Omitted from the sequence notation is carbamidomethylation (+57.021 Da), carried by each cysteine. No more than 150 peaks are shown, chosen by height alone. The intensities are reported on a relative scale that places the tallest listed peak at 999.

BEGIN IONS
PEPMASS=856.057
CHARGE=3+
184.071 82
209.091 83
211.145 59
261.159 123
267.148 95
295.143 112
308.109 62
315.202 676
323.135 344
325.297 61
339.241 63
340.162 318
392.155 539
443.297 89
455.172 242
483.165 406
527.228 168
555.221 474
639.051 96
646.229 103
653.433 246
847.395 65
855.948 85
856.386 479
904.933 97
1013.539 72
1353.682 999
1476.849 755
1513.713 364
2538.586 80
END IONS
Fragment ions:
b2 209.091
internal-PL 211.145
internal-LF 261.159
a3 295.143
internal-FC 308.109
y3 315.202
b3 323.135
internal-PLK 339.241
y4 443.297
a4 455.172
b4 483.165
b5 646.229
y6 653.433
y9 1013.539
y12 1353.682
y13 1513.713
Sequences that fit:
1. (-17.03)-QPNCYLFFCPNEEACPLKPAK 99%
Modified residues: cyclisation to pyroglutamate on the N-terminus
Chemical formula: C115H168N28O33S3
Bonds covered: 10 of 20
Protein: MANSC domain-containing protein 1 (MANSC1, Q9H8J5)
Location: 92-112
Protein's organism: Homo sapiens
Observed mass: 2565.149 Da

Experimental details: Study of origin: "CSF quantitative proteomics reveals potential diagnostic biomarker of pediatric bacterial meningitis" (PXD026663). Sampled organism(s): Homo sapiens. Proteolysis: trypsin. Note that the instrument was Q Exactive. Where isotope peaks gave a fragment's charge, it was converted to its singly charged m/z.